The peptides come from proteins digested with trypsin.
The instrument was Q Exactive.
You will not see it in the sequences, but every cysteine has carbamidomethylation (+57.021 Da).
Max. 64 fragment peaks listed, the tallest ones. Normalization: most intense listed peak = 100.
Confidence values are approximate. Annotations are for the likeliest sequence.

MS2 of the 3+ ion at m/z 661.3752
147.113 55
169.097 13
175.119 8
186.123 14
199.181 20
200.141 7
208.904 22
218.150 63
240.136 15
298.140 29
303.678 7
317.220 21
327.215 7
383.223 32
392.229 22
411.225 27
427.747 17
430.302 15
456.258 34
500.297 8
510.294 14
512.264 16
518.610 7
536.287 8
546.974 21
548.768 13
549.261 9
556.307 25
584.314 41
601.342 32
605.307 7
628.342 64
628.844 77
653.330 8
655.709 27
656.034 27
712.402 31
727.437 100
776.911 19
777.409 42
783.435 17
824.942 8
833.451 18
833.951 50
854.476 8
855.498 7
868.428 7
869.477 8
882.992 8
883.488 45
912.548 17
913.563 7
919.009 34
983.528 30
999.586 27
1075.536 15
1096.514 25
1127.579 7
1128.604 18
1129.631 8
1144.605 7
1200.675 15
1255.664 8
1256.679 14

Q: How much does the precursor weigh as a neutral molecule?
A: Applying (m/z − 1.00728) × 3 yields 1981.104 Da.

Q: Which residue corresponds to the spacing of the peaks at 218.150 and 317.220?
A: Taking the difference yields 99.070, in agreement with valine (V), residue mass 99.068.

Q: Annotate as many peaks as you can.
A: 147.11 y1, 218.15 y2, 317.22 y3, 430.30 y4, 727.44 y7, 912.55 y9, 999.59 y10, 500.30 y10^2, 327.22 b3, 456.26 b4, 584.31 b5, 712.40 b6, 783.44 b7, 392.23 b7^2, 854.48 b8, 427.75 b8^2, 983.53 b9, 1127.58 b11, 1255.66 b12, 628.34 b12^2, 776.91 b15^2, 833.45 b16^2, 882.99 b17^2, 200.14 y2-H2O, 556.31 y11-NH3^2, 383.22 b7-H2O^2, 824.94 b16-NH3^2, 655.71 precursor-NH3^3, 169.10 int PA, 186.12 int GK, 298.14 int PAE, 411.23 int PAEI, 510.29 int PAEIV, 628.84 b12^2 M+1

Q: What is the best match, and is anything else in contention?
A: RVAEQKAAESGKPAEIVAK (99%)

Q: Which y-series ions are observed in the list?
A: y1, y2, y3, y4, y7, y9 and y10.

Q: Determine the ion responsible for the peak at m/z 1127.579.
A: The ion at m/z 1127.579 is b11, corresponding to the first 11 residues (RVAEQKAAESG), charge 1+.

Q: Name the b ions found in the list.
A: b3, b4, b5, b6, b7, b8, b9, b11, b12, b15, b16 and b17.

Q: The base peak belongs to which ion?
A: m/z 727.437 represents y7, namely the last 7 residues (PAEIVAK), charge 1+.